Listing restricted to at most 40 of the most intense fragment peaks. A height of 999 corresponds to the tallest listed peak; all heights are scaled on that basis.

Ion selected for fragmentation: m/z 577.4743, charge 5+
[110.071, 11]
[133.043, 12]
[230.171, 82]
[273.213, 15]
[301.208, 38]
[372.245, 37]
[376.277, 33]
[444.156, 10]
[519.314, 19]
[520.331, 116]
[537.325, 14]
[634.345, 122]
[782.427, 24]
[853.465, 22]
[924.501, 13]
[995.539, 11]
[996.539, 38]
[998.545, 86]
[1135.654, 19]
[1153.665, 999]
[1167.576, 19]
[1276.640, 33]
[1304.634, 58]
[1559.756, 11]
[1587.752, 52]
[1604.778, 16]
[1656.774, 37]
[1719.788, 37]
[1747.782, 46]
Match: [TMT6plex]-C[Carbamidomethyl]K[TMT6plex]EMC[Carbamidomethyl]HPGEC[Carbamidomethyl]PFNC[Carbamidomethyl]NQK[TMT6plex], probability 90%
Molecular formula: C111[13C]12H194N31[15N]3O35S5 | Mass error: -0.4 ppm | Intensity explained: 19% | Bonds covered: 5 of 16 | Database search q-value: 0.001 | From protein: NF-X1-type zinc finger protein NFXL1 (NFXL1, Q6ZNB6) | Residues: 779-795 | Species: Homo sapiens
Fragment assignments:
imm(H)	110.071
imm(C(cam))	133.043
cleaved tag	230.171
y1	376.277
b5	1167.576
a6	1276.640
b6	1304.634
a9	1559.756
b9	1587.752
a10	1719.788
b10	1747.782

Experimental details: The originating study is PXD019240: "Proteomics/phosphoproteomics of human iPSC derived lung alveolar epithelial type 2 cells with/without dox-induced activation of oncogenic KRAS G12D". Derived from Homo sapiens. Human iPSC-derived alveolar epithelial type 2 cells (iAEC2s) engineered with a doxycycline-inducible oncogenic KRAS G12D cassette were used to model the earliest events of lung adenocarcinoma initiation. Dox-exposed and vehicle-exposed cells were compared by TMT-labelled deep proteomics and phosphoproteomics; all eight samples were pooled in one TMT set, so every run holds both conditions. Sample conditions: strain: iPSC line with NKX2-1 GFP and SFTPC tdTomato reporters; material: iPSC-derived alveolar epithelial type 2 cells; genotype: doxycycline-inducible KRAS G12D in AAVS1; extract: whole proteome; tmt mix: doxycycline vs vehicle. Peptides were produced with trypsin as the protease. What were the spectra measured on? Q Exactive HF-X. The software merged each recognised isotope cluster into one peak at charge 1.